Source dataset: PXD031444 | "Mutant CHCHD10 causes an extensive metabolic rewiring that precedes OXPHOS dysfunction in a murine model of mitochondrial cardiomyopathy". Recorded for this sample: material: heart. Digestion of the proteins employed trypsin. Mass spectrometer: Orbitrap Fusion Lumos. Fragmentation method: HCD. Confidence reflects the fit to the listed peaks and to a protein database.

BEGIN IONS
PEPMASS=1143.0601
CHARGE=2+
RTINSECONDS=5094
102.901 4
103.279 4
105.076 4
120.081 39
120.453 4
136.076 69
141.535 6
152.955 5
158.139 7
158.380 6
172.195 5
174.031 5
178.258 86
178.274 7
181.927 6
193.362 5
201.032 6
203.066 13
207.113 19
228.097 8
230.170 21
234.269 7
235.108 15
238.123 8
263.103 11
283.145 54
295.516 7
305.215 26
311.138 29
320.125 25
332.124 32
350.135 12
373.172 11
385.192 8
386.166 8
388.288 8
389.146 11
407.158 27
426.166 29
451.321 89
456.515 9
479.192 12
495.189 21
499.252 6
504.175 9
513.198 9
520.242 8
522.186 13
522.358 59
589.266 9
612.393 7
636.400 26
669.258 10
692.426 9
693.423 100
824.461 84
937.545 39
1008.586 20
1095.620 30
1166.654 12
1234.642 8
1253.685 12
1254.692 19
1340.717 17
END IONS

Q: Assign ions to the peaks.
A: 451.321 y1+ +K[+304.2071] | 522.358 y2+ +A | 636.400 y3+ +N | 693.423 y4+ +G | 824.461 y5+ +M | 937.545 y6+ +I | 1008.586 y7+ +A | 1095.620 y8+ +S | 1166.654 y9+ +A | 1253.685 y10+ +S | 1340.717 y11+ +S | 311.138 b2+ +YF | 426.166 b3+ +D | 513.198 b4+ +S | 495.189 b4-H2O+ | 283.145 a2+ | 203.066 DS internal | 207.113 SF-CO internal | 235.108 SF internal | 263.103 FD internal | 320.125 FGD internal | 332.124 FDS-H2O internal | 350.135 FDS internal | 373.172 GDLS internal | 407.158 DSFG internal | 120.081 imm(F) | 136.076 imm(Y) | 305.215 tag ion

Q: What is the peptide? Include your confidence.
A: YFDSFGDLSSASAIMGNAK[+304.2071] - 99%